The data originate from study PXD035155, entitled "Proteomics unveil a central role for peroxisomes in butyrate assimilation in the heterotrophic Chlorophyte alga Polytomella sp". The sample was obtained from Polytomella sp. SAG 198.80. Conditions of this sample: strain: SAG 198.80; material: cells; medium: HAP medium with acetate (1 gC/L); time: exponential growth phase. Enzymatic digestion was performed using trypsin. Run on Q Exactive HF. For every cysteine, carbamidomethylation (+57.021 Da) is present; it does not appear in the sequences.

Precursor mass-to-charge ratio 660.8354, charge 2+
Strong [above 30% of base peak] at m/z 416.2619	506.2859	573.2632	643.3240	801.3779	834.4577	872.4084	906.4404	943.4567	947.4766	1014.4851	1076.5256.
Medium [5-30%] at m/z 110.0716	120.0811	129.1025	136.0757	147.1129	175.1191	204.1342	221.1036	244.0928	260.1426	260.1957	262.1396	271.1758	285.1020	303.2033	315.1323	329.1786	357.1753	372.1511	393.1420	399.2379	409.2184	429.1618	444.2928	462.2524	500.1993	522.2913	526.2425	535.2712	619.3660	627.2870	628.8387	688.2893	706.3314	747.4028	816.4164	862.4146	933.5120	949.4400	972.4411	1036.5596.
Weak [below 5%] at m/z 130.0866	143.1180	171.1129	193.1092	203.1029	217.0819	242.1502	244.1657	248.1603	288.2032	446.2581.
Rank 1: HM[+15.9949]IQTFESAIK, probability 90%
Chemical formula: C58H93N15O18S; Calculated monoisotopic mass: 1319.6544 Da; Error: +1.4 ppm; Matched intensity: 15%; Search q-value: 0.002; From protein: CRAL-TRIO domain-containing protein (PPAR00522_LOCUS8850, A0A7S0UYL0)
Peaks accounted for: 906.4404: y8-NH3 | 1036.5596: y9 | 972.4411: b8-H2O | 129.1025: y1-H2O | 147.1129: y1 | 627.2870: b5 | 285.1020: b2 | 110.0716: immonium H | 526.2425: b4 | 260.1957: y2 | 120.0811: immonium F | 221.1036: b2-CH4SO | 462.2524: y8^2 | 130.0866: y1-NH3